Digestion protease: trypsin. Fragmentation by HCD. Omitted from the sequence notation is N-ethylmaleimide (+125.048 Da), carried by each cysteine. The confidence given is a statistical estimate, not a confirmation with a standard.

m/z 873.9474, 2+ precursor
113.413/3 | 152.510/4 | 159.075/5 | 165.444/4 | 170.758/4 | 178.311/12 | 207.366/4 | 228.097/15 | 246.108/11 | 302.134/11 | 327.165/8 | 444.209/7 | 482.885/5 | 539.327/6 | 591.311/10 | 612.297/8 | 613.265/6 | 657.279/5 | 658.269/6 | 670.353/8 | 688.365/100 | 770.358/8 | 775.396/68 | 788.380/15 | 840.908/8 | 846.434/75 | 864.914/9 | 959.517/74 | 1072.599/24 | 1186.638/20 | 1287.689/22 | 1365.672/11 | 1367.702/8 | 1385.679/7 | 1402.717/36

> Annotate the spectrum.
591.31 [y5] | 688.37 [y6 +P] | 775.40 [y7 +S] | 846.43 [y8 +A] | 959.52 [y9 +L] | 1072.60 [y10 +L] | 1186.64 [y11 +N] | 1287.69 [y12 +T] | 1402.72 [y13 +D] | 159.08 [b2 +SA] | 246.11 [b3 +S] | 788.38 [b8] | 670.35 [y6-H2O] | 1385.68 [y13-NH3] | 228.10 [b3-H2O] | 327.17 [b4-H2O] | 657.28 [b7-H2O] | 658.27 [b7-NH3] | 770.36 [b8-H2O] | 302.13 [internal SVD] | 444.21 [internal DTNL]

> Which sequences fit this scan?
SASVDTNLLASPPFAEK, confident

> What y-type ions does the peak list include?
y5, y6, y7, y8, y9, y10, y11, y12 and y13.

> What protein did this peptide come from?
Ubiquitin system component Cue (Rt10032_c01g0349, A0A511K7K7, Rhodotorula toruloides), residues 723 to 739 (other genes whose proteins hold it: 1).